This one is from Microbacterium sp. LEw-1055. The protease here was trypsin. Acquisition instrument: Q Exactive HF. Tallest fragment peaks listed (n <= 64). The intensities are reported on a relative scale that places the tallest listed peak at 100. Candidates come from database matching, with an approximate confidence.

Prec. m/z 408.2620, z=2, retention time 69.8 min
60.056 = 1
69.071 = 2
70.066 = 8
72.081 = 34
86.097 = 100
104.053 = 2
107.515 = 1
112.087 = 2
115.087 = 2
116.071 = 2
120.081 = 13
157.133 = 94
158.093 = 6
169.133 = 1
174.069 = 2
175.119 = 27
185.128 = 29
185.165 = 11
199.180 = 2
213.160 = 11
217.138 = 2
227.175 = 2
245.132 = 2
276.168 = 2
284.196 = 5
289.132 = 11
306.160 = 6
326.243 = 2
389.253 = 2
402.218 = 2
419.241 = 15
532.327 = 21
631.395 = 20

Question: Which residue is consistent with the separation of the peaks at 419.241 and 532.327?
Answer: The gap is 113.086, which matches leucine or isoleucine (L/I), residue mass 113.084.

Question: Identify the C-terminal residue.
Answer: Arginine [R].

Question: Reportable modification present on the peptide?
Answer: No, there is none to report.

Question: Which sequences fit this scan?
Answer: AIVLLMR (very strong)

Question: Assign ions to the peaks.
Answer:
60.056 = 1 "?"
69.071 = 2 "?"
70.066 = 8 "?"
72.081 = 34 "immonium V"
86.097 = 100 "immonium L/I"
104.053 = 2 "immonium M"
107.515 = 1 "?"
112.087 = 2 "immonium R-NH3"
115.087 = 2 "?"
116.071 = 2 "?"
120.081 = 13 "?"
157.133 = 94 "a2"
158.093 = 6 "y1-NH3"
169.133 = 1 "?"
174.069 = 2 "?"
175.119 = 27 "y1"
185.128 = 29 "b2"
185.165 = 11 "int(IV-CO)"
199.180 = 2 "int(LL-CO)"
213.160 = 11 "int(IV)"
217.138 = 2 "int(LM-CO)"
227.175 = 2 "int(LL)"
245.132 = 2 "int(LM)"
276.168 = 2 "?"
284.196 = 5 "b3"
289.132 = 11 "y2-NH3"
306.160 = 6 "y2"
326.243 = 2 "int(IVL)"
389.253 = 2 "?"
402.218 = 2 "y3-NH3"
419.241 = 15 "y3"
532.327 = 21 "y4"
631.395 = 20 "y5"

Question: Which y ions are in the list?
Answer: y1, y2, y3, y4 and y5.